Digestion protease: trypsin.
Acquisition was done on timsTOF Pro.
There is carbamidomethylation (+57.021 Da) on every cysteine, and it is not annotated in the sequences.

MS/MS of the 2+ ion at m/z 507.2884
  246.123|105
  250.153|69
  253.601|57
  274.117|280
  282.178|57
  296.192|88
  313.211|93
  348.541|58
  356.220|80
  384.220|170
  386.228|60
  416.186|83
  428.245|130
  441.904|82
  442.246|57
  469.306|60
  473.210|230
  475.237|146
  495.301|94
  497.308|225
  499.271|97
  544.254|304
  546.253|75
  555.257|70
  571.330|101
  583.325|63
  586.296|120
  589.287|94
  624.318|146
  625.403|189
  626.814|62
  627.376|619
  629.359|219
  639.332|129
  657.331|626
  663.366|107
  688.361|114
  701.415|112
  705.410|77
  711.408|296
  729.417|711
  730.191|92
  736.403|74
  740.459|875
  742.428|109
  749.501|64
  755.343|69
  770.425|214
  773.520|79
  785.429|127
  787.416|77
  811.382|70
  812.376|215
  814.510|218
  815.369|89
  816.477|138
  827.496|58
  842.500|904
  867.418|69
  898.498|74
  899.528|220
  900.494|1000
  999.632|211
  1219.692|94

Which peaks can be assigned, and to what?
627.376 y(6)
740.459 y(7)
900.494 y(8)
274.117 b(2)
586.296 b(5)
657.331 b(6)
898.498 b(8)
246.123 a(2)
384.220 IQAA internal
473.210 CIQA internal

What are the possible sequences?
ICIQAALKP, 0.99

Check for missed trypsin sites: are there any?
Zero.

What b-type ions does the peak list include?
b2, b5, b6 and b8.

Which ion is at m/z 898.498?
The signal at m/z 898.498 is annotated b(8): the first 8 residues (ICIQAALK), charge 1+.